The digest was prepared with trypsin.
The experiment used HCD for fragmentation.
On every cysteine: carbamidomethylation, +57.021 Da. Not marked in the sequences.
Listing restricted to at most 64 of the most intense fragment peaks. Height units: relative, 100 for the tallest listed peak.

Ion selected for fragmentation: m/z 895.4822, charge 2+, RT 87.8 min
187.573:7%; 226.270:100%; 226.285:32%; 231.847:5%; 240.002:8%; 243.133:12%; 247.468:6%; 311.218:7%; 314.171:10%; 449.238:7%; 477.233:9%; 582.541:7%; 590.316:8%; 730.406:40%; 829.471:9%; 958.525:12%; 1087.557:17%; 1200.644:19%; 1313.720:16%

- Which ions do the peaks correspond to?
  730.406,y8
829.471,y9
958.525,y10
1087.557,y11
1200.644,y12
1313.720,y13
243.133,b2
314.171,b3
477.233,b4
590.316,b5
449.238,a4

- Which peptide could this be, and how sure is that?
  #1 LEAYLLEEVPSGTAAVK: high